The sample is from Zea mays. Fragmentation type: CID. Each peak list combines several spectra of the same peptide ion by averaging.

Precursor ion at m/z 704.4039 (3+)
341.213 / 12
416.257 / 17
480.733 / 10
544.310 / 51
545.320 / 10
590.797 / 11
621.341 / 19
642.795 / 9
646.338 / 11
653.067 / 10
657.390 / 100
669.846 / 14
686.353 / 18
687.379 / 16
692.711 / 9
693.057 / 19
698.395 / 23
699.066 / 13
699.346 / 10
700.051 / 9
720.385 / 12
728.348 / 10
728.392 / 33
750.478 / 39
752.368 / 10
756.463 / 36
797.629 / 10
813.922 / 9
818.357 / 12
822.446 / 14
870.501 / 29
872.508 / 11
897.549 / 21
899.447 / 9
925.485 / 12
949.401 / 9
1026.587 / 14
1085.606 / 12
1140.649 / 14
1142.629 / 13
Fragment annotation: 416.26 y3, 544.31 y4, 657.39 y5, 756.46 y6, 870.50 y7, 1085.61 y9, 341.21 b3, 750.48 b7, 897.55 b8, 1026.59 b9, 1140.65 b10, 621.34 b11^2, 669.85 b12-NH3^2, 698.40 precursor-H2O^3, 545.32 y4 isotope
Match: NLLKPAIFENTNVIQQLR (very strong)
Modifications: none
Calculated mass: 2110.1899 Da
Matched intensity: 57%
Bond coverage: 10 of 17
Stretches of unproven order: N1-L3, K4-I7, Q16-R18